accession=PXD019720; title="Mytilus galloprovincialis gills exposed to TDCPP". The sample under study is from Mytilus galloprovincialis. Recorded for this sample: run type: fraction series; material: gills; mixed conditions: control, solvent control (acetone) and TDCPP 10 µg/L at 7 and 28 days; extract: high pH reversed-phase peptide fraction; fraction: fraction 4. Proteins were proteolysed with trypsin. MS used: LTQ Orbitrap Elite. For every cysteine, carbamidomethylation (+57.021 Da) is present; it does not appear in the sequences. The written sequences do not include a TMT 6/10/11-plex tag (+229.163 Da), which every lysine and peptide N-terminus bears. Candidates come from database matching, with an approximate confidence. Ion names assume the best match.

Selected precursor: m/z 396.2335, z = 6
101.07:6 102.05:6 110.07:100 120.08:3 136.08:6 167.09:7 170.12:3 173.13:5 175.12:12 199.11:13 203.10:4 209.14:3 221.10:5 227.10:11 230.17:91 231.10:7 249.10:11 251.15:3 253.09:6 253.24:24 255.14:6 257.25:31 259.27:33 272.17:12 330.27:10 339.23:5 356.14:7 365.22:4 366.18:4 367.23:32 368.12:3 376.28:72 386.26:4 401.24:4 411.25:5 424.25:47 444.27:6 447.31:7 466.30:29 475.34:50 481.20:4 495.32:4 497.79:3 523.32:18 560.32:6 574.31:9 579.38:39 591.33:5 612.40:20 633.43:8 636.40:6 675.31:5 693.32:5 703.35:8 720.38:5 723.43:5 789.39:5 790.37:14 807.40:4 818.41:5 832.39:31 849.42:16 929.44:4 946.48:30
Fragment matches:
* 376.28 = y1+ +K
* 475.34 = y2+ +V
* 612.40 = y3+ +H
* 367.23 = b1+ +H
* 466.30 = b2+ +V
* 579.38 = b3+ +L
* 723.43 = y4-NH3+
* 339.23 = a1+
* 366.18 = internal LHD
* 368.12 = internal HDD
* 481.20 = internal LHDD
* 101.07 = imm Q
* 102.05 = imm E
* 110.07 = imm H
* 230.17 = intact tag
Leading candidate: HVLHDDKTEVQHVK - secure
Mods: only the fixed ones; Chemical formula: C97[13C]12H177N26[15N]3O29; Precursor error: -0.3 ppm; From protein: Winged helix-turn-helix domain-containing protein (MGAL_10B088903, A0A8B6G020); Position in protein: 113-126; Order not shown by the fragments: H4-Q11